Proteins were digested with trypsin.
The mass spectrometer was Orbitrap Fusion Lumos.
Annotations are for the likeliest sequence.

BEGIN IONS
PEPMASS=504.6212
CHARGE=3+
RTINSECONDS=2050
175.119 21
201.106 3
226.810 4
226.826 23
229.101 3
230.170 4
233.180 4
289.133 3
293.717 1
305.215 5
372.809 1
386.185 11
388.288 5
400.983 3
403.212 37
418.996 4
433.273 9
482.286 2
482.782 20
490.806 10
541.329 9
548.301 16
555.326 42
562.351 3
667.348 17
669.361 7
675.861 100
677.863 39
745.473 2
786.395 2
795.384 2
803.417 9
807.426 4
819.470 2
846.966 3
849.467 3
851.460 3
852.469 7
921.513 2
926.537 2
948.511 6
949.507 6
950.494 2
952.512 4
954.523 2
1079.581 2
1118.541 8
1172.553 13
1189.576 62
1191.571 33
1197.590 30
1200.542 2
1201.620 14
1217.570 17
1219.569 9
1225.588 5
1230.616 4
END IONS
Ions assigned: y1 at 175.12, y3 at 403.21, y5^2 at 482.78, y6 at 1079.58, b1 at 433.27, b2 at 548.30, b3^2 at 490.81, b4^2 at 555.33, y2-NH3 at 289.13, y3-NH3 at 386.19, b3-NH3^2 at 482.29, cleaved tag at 305.22
Peptide candidates:
- [TMTpro]-QDK[TMTpro]EPMR [0.95]
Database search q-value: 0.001
Observed mass: 1510.842 Da